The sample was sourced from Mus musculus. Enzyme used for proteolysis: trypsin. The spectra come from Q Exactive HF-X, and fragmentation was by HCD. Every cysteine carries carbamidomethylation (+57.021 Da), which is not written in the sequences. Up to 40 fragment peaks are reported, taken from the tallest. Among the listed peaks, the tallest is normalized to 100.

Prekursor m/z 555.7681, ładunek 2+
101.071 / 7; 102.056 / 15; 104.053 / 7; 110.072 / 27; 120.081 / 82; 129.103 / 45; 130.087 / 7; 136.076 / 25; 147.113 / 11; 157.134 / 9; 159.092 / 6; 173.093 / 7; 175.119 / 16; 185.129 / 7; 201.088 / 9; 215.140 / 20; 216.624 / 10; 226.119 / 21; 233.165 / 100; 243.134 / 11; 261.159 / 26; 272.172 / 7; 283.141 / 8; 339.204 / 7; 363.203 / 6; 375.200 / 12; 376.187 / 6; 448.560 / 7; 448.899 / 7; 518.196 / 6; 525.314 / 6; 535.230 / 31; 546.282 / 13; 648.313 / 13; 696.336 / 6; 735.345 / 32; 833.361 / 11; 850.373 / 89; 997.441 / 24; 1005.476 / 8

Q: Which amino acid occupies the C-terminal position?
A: Lysine (K).

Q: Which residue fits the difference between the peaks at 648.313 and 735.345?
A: They sit 87.032 apart, and that matches serine (S) (residue mass 87.032).

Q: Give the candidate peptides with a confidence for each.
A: LFDSICNNK, 99%

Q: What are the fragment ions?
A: 120.081 is imm(F), 129.103 is y1-18, 130.087 is y1-17, 147.113 is y1, 233.165 is a2, 261.159 is b2, 375.200 is y3, 376.187 is b3, 518.196 is y4-17, 535.230 is y4, 648.313 is y5, 735.345 is y6, 850.373 is b7, 997.441 is y8

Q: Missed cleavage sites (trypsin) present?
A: Count: 0.

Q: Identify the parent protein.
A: Guanine nucleotide-binding protein G(i) subunit alpha-3 (Gnai3, Q9DC51), residues 249 to 257 (other genes whose proteins hold it: 3).

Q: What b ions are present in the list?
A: b2, b3 and b7.

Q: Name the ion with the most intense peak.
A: m/z 233.165 is due to a2, that is, the first 2 residues (LF), charge 1+, minus CO.